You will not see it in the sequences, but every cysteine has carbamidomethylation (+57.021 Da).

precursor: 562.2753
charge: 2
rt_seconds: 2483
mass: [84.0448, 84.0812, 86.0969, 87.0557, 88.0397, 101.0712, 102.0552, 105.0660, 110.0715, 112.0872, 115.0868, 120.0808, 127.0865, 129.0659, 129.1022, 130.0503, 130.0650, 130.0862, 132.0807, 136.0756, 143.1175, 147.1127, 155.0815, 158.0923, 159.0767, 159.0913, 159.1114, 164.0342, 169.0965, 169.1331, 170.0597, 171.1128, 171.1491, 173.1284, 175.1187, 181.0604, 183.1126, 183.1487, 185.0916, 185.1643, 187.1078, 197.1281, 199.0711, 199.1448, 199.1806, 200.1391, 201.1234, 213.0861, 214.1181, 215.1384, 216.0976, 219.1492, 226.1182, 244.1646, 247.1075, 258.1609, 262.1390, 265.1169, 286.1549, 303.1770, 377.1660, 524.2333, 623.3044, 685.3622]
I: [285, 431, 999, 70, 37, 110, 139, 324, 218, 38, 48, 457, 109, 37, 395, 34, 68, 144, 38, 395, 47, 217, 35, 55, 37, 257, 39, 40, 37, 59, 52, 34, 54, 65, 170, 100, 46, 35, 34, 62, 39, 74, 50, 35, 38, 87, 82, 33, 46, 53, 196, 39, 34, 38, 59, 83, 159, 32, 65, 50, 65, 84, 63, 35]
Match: SQWVVFDDK (prob. 0.99)
Calculated mass: 1122.5346 Da
Precursor mass error: +1.3 ppm
Backbone bonds with an ion: 6 of 8
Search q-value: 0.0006
Precursor neutral mass: 1122.536 Da
Explained peaks: immonium Q-NH3 84.0448, immonium K-NH3 84.0812, immonium D 88.0397, immonium Q 101.0712, immonium F 120.0808, y1-H2O 129.1022, y1-NH3 130.0862, y1 147.1127, immonium W 159.0913, b2-NH3 199.0711, b2 216.0976, y2 262.1390, y3 377.1660, y4 524.2333, y5 623.3044

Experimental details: Protease: trypsin. Ion dissociation was performed by HCD.